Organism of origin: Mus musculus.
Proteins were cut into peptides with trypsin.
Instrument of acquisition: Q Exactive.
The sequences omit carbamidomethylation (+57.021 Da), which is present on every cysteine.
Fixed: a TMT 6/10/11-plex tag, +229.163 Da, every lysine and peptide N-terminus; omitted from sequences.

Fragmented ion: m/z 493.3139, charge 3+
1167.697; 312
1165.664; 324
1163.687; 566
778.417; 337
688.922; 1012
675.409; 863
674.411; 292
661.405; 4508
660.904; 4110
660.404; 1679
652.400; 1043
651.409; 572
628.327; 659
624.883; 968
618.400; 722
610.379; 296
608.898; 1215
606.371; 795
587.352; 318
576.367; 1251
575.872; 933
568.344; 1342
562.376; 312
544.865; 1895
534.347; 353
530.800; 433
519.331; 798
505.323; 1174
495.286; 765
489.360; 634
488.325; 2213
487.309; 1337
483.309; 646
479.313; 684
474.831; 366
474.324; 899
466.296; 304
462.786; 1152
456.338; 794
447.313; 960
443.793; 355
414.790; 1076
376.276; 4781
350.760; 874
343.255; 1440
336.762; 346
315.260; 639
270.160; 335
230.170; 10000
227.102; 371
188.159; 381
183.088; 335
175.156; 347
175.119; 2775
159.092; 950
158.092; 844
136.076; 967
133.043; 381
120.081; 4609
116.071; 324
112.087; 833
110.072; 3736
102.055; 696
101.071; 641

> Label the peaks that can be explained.
imm. Q (101.071) | imm. R-NH3 (112.087) | imm. F (120.081) | y1-NH3 (158.092) | y1 (175.119) | intact tag (230.170) | a1 (315.260) | b1 (343.255) | b2++ (350.760) | b3++ (414.790) | b4-H2O++ (479.313) | precursor-H2O+++ (487.309) | b4++ (488.325) | b5++ (544.865) | y7++ (568.344) | b6++ (608.898) | y6 (778.417)

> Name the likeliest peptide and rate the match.
IKQFLQSR 0.99

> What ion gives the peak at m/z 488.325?
m/z 488.325 represents b4++, namely the first 4 residues (IKQF), charge 2+.

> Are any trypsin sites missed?
The peptide has 1, after K2.

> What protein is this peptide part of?
Signal transducer and activator of transcription 3 (Stat3, P42227), residues 86 to 93.

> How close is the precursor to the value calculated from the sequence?
With a calculated m/z of 493.3134, the error comes to +1.1 ppm.